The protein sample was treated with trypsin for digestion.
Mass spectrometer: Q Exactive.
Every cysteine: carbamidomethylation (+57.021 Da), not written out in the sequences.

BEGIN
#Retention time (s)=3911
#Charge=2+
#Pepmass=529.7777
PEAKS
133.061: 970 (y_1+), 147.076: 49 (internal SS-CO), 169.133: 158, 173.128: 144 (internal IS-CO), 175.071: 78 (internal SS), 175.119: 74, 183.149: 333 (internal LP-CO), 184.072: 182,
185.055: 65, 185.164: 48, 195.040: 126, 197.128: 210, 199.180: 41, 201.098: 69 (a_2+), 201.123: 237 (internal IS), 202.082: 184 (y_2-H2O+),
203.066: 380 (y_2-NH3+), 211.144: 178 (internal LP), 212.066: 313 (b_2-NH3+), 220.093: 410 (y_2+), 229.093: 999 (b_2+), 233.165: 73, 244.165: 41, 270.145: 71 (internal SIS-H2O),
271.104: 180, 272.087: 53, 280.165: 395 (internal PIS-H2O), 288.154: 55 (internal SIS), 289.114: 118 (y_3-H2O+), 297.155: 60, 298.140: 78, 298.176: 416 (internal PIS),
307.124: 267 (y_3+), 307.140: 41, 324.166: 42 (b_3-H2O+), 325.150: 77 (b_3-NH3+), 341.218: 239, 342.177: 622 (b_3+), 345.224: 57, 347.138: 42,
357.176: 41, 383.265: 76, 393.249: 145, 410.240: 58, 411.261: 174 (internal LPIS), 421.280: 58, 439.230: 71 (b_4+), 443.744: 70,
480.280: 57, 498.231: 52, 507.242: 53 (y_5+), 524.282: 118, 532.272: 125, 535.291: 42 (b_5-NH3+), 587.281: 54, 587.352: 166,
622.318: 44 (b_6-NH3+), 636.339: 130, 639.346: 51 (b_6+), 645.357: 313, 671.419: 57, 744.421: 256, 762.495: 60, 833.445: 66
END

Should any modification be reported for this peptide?
No.

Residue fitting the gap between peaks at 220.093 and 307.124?
Taking the difference yields 87.031, in agreement with serine (S), residue mass 87.032.

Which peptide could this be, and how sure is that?
NNLPISISSN, probability 99%

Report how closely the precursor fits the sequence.
Calc. m/z 529.7775, error +0.4 ppm.